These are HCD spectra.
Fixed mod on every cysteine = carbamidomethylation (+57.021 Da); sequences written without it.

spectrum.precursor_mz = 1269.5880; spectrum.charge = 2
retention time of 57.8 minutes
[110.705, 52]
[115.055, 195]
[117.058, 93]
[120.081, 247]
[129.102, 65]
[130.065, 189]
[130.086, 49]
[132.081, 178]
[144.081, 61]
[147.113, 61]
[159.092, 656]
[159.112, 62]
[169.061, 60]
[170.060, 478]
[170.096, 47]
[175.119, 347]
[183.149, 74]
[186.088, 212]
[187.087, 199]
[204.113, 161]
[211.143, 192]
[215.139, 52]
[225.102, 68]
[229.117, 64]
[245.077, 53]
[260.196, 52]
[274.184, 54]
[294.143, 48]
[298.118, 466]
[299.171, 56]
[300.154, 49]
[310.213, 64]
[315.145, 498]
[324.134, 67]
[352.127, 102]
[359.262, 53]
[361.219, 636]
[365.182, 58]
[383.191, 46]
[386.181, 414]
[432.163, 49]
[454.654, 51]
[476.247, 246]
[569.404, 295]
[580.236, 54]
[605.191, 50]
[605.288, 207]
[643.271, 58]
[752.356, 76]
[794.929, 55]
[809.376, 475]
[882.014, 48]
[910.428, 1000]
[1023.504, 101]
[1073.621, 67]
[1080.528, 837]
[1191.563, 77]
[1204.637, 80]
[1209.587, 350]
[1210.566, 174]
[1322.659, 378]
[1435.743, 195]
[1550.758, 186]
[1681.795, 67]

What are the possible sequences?
WQALDENMDLLEGITGFEDSVR (confidence 0.99)

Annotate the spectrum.
- F immonium, 120.081
- W immonium, 159.092
- y1+, 175.119
- IT internal, 215.139
- LD internal, 229.117
- DE internal, 245.077
- y2+, 274.184
- b2-NH3+, 298.118
- ALD internal, 300.154
- b2+, 315.145
- y3+, 361.219
- b3+, 386.181
- y4+, 476.247
- y5+, 605.288
- y6+, 752.356
- y7+, 809.376
- y8+, 910.428
- y9+, 1023.504
- y10+, 1080.528
- y11-H2O+, 1191.563
- y11+, 1209.587
- y12+, 1322.659
- y13+, 1435.743
- y14+, 1550.758
- y15+, 1681.795

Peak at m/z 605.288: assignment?
m/z 605.288 represents y5+, namely the last 5 residues (EDSVR), charge 1+.